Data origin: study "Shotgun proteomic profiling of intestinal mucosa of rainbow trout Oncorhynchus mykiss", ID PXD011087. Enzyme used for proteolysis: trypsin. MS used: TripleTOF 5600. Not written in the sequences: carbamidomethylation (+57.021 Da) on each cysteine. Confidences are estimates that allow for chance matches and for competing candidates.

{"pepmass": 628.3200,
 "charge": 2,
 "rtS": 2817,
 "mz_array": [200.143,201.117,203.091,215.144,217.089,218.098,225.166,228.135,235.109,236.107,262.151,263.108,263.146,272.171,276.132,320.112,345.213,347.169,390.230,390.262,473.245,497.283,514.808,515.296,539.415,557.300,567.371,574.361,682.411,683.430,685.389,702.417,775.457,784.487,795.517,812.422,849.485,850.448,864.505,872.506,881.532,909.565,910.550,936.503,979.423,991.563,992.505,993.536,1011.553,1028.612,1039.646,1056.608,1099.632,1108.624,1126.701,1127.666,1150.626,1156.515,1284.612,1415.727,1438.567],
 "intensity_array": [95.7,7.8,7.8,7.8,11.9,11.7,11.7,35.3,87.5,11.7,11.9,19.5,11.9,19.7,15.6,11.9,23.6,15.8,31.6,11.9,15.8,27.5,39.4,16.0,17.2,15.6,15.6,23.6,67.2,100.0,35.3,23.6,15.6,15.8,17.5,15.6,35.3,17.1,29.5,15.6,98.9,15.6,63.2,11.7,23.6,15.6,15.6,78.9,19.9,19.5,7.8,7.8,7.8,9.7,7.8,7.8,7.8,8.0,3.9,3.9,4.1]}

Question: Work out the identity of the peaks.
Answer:
- y3, 390.230
- y5, 574.361
- y6, 702.417
- y7, 849.485
- y8, 936.503
- y9, 993.536
- b2, 263.108
- y6-17, 685.389
- a2, 235.109

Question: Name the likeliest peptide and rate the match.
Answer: DFGSFQALKDK (near certain, 99%)